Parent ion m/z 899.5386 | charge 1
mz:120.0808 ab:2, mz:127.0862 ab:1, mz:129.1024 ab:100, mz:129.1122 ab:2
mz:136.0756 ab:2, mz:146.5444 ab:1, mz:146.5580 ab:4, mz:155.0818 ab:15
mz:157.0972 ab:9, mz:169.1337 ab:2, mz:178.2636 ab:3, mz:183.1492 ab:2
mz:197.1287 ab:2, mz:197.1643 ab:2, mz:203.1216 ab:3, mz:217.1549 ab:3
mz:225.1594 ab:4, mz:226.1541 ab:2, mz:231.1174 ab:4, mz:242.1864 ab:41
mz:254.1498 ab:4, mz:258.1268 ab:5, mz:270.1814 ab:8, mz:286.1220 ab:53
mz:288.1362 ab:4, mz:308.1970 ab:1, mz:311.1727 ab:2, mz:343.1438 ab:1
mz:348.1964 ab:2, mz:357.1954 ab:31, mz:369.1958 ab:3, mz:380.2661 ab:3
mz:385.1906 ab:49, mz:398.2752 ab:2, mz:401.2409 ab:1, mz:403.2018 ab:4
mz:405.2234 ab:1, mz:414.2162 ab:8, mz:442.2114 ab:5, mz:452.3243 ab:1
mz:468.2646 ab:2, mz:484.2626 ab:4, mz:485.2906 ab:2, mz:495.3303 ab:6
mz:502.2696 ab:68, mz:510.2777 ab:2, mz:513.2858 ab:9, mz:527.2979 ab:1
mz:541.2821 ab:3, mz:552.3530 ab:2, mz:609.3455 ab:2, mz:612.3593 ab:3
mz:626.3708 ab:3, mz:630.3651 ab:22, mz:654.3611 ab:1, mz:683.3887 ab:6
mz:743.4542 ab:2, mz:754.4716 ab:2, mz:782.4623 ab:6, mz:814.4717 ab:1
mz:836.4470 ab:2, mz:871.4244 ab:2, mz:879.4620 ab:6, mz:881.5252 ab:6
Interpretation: GVLKPGMVV [0.99]
Mods: none
Molecular formula: C41H74N10O10S
Calculated mass: 898.5310 Da
Mass error: +0.3 ppm
Matched intensity: 77%
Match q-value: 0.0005
Measured neutral mass: 898.531 Da
Matched peaks: {"217.1549": "y2", "348.1964": "y3", "405.2234": "y4", "502.2696": "y5", "630.3651": "y6", "743.4542": "y7", "157.0972": "b2", "270.1814": "b3", "398.2752": "b4", "495.3303": "b5", "552.3530": "b6", "683.3887": "b7", "782.4623": "b8", "380.2661": "b4-H2O", "129.1024": "a2", "242.1864": "a3", "881.5252": "parent-H2O", "127.0862": "int PG-CO", "155.0818": "int PG", "203.1216": "int MV-CO", "226.1541": "int KP", "231.1174": "int MV", "286.1220": "int PGM", "288.1362": "int GMV", "385.1906": "int PGMV", "414.2162": "int KPGM"}

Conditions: The material is from Homo sapiens. The experiment did not involve protease digestion of the sample. The method of fragmentation was HCD.